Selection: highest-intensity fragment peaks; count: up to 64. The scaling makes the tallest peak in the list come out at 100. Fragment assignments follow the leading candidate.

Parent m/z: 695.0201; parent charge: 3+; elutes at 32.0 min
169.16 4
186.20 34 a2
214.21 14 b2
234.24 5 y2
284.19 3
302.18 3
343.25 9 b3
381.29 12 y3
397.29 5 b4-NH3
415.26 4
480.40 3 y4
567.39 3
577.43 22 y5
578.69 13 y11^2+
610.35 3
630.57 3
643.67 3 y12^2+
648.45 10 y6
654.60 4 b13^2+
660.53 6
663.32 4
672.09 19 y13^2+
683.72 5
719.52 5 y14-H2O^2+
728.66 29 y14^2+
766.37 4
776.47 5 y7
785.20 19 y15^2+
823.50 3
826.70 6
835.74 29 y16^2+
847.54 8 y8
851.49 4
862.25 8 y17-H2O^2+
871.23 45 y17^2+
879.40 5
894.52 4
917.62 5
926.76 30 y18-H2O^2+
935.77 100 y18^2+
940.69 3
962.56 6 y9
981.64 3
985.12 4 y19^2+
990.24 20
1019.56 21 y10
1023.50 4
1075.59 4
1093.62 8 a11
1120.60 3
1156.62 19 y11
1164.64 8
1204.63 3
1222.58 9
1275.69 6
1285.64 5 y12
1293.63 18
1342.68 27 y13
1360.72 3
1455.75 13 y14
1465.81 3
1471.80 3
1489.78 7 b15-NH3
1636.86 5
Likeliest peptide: NVEATILGEHGDAQAPVFSK, 99%
Mods: none | Formula: C91H143N25O31 | Intensity explained: 77% | Neutral mass: 2082.038 Da

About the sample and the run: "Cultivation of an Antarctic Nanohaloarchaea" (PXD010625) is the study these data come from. The study cultivates the Antarctic nanohaloarchaeon Candidatus Nanohaloarchaeum antarcticus and shows it depends on the haloarchaeal host Halorubrum lacusprofundi. Proteomics of an enrichment co-culture rich in the nanohaloarchaeon assessed its metabolic pathways and the very large SPEARE protein. Protein from one culture was separated by gel electrophoresis into molecular-weight slices, and each slice was analysed. Experimental condition: run type: fraction series; organism: Candidatus Nanohaloarchaeum antarcticus with Halorubrum lacusprofundi (enrichment co-culture); material: cells (whole cell protein extract); extract: SDS-PAGE gel slice, in-gel trypsin digest; fraction: gel slice below 52 kDa. Protein cleavage by trypsin. Data acquired on Orbitrap Fusion Lumos. MS2 resolution: low (0.5 m/z tolerance).